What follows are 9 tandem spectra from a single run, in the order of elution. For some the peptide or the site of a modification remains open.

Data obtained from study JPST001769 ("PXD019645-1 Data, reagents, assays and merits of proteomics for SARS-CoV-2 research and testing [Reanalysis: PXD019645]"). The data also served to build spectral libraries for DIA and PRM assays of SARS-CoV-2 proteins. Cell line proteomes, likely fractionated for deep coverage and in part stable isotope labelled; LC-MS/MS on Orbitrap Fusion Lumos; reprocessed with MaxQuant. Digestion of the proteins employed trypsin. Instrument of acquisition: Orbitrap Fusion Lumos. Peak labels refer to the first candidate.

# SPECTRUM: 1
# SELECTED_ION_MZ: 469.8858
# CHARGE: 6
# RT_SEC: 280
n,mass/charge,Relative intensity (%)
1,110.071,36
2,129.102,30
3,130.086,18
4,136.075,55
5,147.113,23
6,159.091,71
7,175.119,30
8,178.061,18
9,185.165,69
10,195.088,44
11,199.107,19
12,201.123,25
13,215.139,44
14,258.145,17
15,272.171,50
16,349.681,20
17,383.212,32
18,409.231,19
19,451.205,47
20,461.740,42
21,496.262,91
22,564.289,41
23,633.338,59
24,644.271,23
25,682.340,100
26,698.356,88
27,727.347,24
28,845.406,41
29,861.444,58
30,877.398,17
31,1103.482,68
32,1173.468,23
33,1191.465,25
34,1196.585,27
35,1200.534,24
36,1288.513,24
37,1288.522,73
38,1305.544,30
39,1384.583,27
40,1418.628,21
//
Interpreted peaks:
* 147.113 = y1 +K
* 877.398 = y7
* 1103.482 = y9 +PE
* 1200.534 = y10 +P
* 129.102 = y1-H2O
* 130.086 = y1-NH3
* 258.145 = y2-H2O
* 185.165 = a2
* 110.071 = Imm-H
* 159.091 = Imm-W
Possible peptides:
  VIQWC[Carbamidomethyl]THHKDDPPPPEDDENKEK (confidence 0.60)
Measured neutral mass: 2813.271 Da

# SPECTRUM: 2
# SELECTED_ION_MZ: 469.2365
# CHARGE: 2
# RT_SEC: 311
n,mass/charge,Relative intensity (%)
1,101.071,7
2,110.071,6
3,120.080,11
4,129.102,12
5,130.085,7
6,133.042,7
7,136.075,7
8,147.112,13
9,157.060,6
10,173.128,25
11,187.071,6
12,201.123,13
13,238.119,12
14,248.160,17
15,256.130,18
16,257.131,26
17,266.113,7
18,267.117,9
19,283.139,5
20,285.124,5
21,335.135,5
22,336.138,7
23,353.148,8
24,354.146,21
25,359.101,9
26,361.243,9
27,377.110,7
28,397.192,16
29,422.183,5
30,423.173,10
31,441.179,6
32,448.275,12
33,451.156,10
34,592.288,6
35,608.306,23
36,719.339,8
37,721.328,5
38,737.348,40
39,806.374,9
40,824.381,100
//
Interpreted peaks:
* 147.112 = y1 +K
* 248.160 = y2 +T
* 361.243 = y3 +L
* 448.275 = y4 +S
* 608.306 = y5 +C[Carbamidomethyl]
* 737.348 = y6 +E
* 824.381 = y7 +S
* 201.123 = b2 +LS
* 129.102 = y1-H2O
* 130.085 = y1-NH3
* 719.339 = y6-H2O
* 806.374 = y7-H2O
* 173.128 = a2
* 359.101 = SEC[Carbamidomethyl]-H2O internal
* 377.110 = SEC[Carbamidomethyl] internal
* 133.042 = Imm-C(cam)
Possible peptides:
  LSEC[Carbamidomethyl]SLTK (confidence 0.99)
Formula: C38H68N10O15S
Backbone bonds with an ion: 7 of 7
Measured neutral mass: 936.458 Da
Stretches of unproven order: none

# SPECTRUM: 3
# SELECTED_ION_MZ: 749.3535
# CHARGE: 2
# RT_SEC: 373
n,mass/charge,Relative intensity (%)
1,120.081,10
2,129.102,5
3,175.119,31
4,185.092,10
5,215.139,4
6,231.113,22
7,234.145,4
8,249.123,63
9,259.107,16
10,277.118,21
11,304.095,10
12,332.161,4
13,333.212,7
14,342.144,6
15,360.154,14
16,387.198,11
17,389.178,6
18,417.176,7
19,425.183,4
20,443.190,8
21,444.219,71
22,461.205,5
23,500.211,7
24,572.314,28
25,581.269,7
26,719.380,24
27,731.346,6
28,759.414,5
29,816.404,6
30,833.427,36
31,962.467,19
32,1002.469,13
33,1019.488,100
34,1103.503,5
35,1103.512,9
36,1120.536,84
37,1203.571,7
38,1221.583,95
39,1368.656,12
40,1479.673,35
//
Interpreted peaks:
* 175.119 = y1 +R
* 387.198 = y3 +PD
* 444.219 = y4 +G
* 572.314 = y5 +K
* 719.380 = y6 +F
* 833.427 = y7 +N
* 962.467 = y8 +E
* 1019.488 = y9 +G
* 1120.536 = y10 +T
* 1221.583 = y11 +T
* 1368.656 = y12 +F
* 277.118 = b2 +EF
* 816.404 = y7-NH3
* 1002.469 = y9-NH3
* 1103.512 = y10-NH3
* 1203.571 = y11-H2O
* 259.107 = b2-H2O
* 360.154 = b3-H2O
* 461.205 = b4-H2O
* 249.123 = a2
* 120.081 = Imm-F
Possible peptides:
  EFTTGENFKGPDR (confidence 0.99)
Formula: C65H96N18O23
Backbone bonds with an ion: 11 of 12
Measured neutral mass: 1496.692 Da
Stretches of unproven order: P11-D12

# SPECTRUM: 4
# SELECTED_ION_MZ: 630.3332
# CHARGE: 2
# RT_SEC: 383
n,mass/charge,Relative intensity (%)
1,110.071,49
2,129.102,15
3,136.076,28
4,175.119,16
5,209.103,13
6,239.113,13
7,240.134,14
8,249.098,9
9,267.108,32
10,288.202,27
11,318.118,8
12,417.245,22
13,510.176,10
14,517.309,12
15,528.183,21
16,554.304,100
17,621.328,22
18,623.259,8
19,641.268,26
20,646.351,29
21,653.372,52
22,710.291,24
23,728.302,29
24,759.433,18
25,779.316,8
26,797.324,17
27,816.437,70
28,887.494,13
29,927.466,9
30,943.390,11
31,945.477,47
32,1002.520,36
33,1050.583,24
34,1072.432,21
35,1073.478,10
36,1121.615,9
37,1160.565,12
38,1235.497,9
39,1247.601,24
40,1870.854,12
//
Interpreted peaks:
* 175.119 = y1 +R
* 517.309 = y5
* 646.351 = y6 +E
* 759.433 = y7 +I
* 887.494 = y8 +Q
* 1002.520 = y9 +D
* 240.134 = b2-H2O
* 621.328 = precursor-H2O++
Possible peptides:
  EKDQIEAALSR (confidence 0.99)
Formula: C52H90N16O20
Backbone bonds with an ion: 6 of 10
Measured neutral mass: 1258.652 Da
Stretches of unproven order: E1-K2, A7-S10

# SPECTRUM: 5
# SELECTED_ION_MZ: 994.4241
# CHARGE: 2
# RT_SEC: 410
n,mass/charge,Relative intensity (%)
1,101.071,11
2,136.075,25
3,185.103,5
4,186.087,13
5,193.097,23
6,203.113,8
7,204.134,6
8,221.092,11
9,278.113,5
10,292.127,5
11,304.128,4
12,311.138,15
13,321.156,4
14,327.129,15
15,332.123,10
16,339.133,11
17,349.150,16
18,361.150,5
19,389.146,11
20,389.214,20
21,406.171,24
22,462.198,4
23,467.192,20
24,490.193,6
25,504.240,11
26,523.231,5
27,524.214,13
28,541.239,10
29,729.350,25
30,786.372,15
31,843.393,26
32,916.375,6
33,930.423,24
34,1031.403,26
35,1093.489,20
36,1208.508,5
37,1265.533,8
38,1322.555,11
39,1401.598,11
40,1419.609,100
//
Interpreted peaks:
* 204.134 = y2 +GK
* 389.214 = y5 +GGA
* 504.240 = y6 +D
* 729.350 = y8 +PQ
* 786.372 = y9 +G
* 843.393 = y10 +G
* 930.423 = y11 +S
* 1093.489 = y12 +Y
* 1208.508 = y13 +D
* 1265.533 = y14 +G
* 1322.555 = y15 +G
* 1419.609 = y16 +P
* 221.092 = b2 +GY
* 349.150 = b3 +Q
* 406.171 = b4 +G
* 1401.598 = y16-H2O
* 332.123 = b3-NH3
* 389.146 = b4-NH3
* 193.097 = a2
* 321.156 = a3
* 186.087 = QG internal
* 292.127 = YQ internal
* 327.129 = PGGD internal
* 490.193 = PGGDY internal
* 101.071 = Imm-Q
* 136.075 = Imm-Y
Possible peptides:
  GYQGYPGGDYSGGPQDGGAGK (confidence 0.99)
Formula: C85H118N24O32
Backbone bonds with an ion: 15 of 20
Measured neutral mass: 1986.834 Da
Stretches of unproven order: G1-Y2, P14-Q15, G17-A19, G20-K21

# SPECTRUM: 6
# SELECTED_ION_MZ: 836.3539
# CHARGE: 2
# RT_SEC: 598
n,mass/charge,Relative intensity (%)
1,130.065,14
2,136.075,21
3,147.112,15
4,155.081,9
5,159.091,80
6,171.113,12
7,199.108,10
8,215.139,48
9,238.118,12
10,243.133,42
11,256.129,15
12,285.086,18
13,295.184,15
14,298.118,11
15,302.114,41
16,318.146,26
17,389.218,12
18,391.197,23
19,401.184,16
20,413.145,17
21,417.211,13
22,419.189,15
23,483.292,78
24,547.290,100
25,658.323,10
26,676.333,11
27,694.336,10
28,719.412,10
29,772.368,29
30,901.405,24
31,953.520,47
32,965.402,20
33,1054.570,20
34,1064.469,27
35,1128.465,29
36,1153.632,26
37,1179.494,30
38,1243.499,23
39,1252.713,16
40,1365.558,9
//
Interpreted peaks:
* 147.112 = y1 +K
* 547.290 = y5
* 676.333 = y6 +E
* 965.402 = y8 +EC[Carbamidomethyl]
* 1128.465 = y9 +Y
* 1243.499 = y10 +D
* 243.133 = b2 +IE
* 483.292 = y5-CH4SO
* 658.323 = y6-H2O
* 772.368 = y7-CH4SO
* 901.405 = y8-CH4SO
* 1064.469 = y9-CH4SO
* 1179.494 = y10-CH4SO
* 215.139 = a2
* 302.114 = PGM[Oxidation] internal
* 401.184 = PGM[Oxidation]V internal
* 136.075 = Imm-Y
* 159.091 = Imm-W
Possible peptides:
  IEWDYEC[Carbamidomethyl]EPGM[Oxidation]VK (confidence 0.98)
Formula: C73H106N16O25S2
Backbone bonds with an ion: 7 of 12
Measured neutral mass: 1670.693 Da
Stretches of unproven order: I1-E2, E6-C7, P9-V12

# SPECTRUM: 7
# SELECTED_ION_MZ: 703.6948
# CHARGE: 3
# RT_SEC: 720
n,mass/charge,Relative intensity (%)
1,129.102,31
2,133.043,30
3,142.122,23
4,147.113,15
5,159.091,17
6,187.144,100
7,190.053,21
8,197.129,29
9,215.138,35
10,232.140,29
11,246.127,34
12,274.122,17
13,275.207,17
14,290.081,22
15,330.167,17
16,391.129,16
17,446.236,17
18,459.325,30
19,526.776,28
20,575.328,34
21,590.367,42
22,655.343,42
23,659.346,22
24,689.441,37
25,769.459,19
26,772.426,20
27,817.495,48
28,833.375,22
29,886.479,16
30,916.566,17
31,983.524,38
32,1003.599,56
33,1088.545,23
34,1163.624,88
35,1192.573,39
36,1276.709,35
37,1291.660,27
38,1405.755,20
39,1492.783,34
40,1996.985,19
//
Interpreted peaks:
* 147.113 = y1 +K
* 275.207 = y2 +K
* 459.325 = y4 +AL
* 590.367 = y5 +M
* 689.441 = y6 +V
* 817.495 = y7 +Q
* 916.566 = y8 +V
* 1003.599 = y9 +S
* 1163.624 = y10 +C[Carbamidomethyl]
* 1276.709 = y11 +L
* 1405.755 = y12 +E
* 1492.783 = y13 +S
* 215.138 = b2 +IT
* 833.375 = b7
* 129.102 = y1-H2O
* 197.129 = b2-H2O
* 187.144 = a2
* 246.127 = C[Carbamidomethyl]L-CO internal
* 274.122 = C[Carbamidomethyl]L internal
* 290.081 = EC[Carbamidomethyl] internal
* 330.167 = LSE internal
* 391.129 = TEC[Carbamidomethyl] internal
* 133.043 = Imm-C(cam)
Possible peptides:
  ITEC[Carbamidomethyl]LSELC[Carbamidomethyl]SVQVMALKK (confidence 0.99)
Formula: C89H157N23O29S3
Backbone bonds with an ion: 13 of 17
Measured neutral mass: 2108.063 Da
Stretches of unproven order: I1-T2, E3-L5, A15-L16

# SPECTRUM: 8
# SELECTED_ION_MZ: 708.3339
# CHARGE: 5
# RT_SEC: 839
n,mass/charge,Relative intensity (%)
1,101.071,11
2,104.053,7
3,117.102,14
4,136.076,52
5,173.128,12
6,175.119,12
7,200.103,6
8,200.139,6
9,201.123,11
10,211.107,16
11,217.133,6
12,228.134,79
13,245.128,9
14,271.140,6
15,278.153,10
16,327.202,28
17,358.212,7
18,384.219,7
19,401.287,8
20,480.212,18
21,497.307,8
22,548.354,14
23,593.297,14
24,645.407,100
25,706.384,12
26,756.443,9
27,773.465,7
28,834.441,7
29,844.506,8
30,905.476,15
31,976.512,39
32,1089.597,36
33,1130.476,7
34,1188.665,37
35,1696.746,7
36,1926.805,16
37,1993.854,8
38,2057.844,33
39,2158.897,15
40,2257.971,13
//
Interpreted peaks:
* 175.119 = y1 +R
* 401.287 = y3 +LL
* 548.354 = y4 +F
* 645.407 = y5 +P
* 773.465 = y6 +Q
* 844.506 = y7 +A
* 201.123 = b2 +VT
* 756.443 = y6-NH3
* 173.128 = a2
* 271.140 = AAQ internal
* 358.212 = PFL internal
* 101.071 = Imm-Q
* 104.053 = Imm-M
* 136.076 = Imm-Y
Possible peptides:
  VTMDDFLTAHHEMGHIQYDM[Oxidation]AYAAQPFLLR (confidence 0.20)
  VTM[Oxidation]DDFLTAHHEMGHIQYDMAYAAQPFLLR (confidence 0.20)
  VTMDDFLTAHHEM[Oxidation]GHIQYDMAYAAQPFLLR (confidence 0.20)
These differ only in where the modification sits.
Measured neutral mass: 3536.633 Da

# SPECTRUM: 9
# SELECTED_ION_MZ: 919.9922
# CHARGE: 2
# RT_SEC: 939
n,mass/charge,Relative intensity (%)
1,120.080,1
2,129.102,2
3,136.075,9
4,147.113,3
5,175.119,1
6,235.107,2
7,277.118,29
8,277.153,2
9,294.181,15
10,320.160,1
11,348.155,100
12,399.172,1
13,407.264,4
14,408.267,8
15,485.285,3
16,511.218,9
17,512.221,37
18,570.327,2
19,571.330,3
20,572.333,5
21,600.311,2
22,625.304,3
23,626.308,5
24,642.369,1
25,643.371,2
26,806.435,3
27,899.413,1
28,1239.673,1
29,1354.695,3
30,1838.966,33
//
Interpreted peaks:
* 175.119 = y1 +R
* 485.285 = y4 +NPV
* 600.311 = y5 +D
* 899.413 = y8 +PSD
* 1239.673 = b11
* 1354.695 = b12 +D
* 1838.966 = precursor
* 120.080 = Imm-F
Possible peptides:
  [Gln->pyro-Glu]-QIFSVILRPSDDNPVR (confidence 0.90)
Formula: C82H131N23O25
Backbone bonds with an ion: 4 of 15
Measured neutral mass: 1837.970 Da
Stretches of unproven order: Q1-R8, P9-D11, N13-V15